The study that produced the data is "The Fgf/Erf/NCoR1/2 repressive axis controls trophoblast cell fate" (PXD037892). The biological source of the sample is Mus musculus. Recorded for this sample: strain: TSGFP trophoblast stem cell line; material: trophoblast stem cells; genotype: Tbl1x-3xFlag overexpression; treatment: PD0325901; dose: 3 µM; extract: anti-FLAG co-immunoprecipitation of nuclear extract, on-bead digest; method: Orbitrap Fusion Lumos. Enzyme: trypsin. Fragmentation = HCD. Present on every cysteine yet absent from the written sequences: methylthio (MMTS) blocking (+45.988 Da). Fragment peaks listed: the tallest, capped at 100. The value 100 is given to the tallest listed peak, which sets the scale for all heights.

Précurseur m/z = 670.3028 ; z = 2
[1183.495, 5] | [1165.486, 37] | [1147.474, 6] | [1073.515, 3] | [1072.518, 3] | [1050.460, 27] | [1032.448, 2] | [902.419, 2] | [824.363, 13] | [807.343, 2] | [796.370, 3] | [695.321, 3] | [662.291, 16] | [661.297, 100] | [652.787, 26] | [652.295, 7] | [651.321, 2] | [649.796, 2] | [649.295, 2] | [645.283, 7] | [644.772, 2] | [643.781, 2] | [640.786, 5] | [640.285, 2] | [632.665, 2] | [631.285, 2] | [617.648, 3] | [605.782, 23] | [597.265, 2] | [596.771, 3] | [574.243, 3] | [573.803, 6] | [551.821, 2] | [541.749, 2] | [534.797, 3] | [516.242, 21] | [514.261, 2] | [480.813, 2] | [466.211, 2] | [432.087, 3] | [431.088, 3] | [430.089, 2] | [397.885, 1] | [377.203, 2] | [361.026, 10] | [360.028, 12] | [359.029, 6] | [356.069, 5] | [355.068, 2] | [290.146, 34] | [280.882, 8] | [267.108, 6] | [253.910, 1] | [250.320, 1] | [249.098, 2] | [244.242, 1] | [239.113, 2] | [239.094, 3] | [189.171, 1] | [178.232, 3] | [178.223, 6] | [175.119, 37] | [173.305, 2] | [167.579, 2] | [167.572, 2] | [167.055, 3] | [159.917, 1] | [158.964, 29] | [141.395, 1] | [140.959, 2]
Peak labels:
175.119: y1
290.146: y2
516.242: y4
541.749: y9^2+
574.243: b10-H2O^2+
596.771: y10-H2O^2+
597.265: y10-NH3^2+
605.782: y10^2+
645.283: y5
661.297: prec-H2O^2+
695.321: b6
796.370: a7
807.343: b7-NH3
824.363: b7
1032.448: b9-H2O
1050.460: b9
1147.474: b10-H2O
1165.486: b10
Matches: {"EQGSHREPEDR": "98%"}
Modified residues: none
Chemical formula: C52H82N20O22
Precursor error: -0.2 ppm
Explained intensity: 59%
Precursor neutral mass: 1338.591 Da
Order taken from the database: G3-R6, P8-E9